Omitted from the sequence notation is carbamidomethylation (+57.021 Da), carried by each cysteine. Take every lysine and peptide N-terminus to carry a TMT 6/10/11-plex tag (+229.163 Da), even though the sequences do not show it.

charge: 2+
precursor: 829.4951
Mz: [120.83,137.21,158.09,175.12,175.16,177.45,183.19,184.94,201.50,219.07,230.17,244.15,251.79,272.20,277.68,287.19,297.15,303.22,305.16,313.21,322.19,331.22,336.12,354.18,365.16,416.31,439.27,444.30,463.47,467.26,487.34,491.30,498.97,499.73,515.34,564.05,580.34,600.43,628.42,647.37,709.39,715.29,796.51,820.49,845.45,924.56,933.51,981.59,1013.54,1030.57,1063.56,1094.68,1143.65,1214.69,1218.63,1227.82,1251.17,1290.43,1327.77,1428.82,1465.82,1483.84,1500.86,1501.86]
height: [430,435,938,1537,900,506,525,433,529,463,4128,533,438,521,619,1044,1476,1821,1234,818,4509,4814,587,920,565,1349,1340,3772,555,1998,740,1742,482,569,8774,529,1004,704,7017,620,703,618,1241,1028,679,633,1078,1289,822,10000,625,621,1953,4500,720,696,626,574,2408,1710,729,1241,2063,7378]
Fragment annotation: 158.09 = y1-NH3; 175.12 = y1; 230.17 = whole tag; 297.15 = internal PAQ; 303.22 = a1; 305.16 = y2-NH3; 322.19 = y2; 331.22 = b1; 354.18 = internal PAQG; 416.31 = a2; 444.30 = b2; 467.26 = y8(2+); 487.34 = a3; 515.34 = b3; 580.34 = internal PAQGLI; 600.43 = a4; 628.42 = b4; 796.51 = b6; 820.49 = precursor-H2O(2+); 845.45 = y7-NH3; 924.56 = b7; 933.51 = y8; 981.59 = b8; 1013.54 = y9-NH3; 1030.57 = y9; 1094.68 = b9; 1143.65 = y10; 1214.69 = y11; 1327.77 = y12
Peptide call: TIALPAQGLIEFR
Confidence in the match: firm
Alternatives: n/a
Mods: only the fixed ones
Theoretical neutral mass: 1656.9766 Da
Mass error: -0.6 ppm
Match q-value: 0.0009
Neutral mass: 1656.976 Da
Stretches of unproven order: I10-E11

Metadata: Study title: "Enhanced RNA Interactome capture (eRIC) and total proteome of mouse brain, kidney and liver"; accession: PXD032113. Sample from Mus musculus. Sample conditions: strain: C57BL/6J; genotype: wild type. Digestion protease: trypsin. Acquisition was done on Orbitrap Fusion Lumos.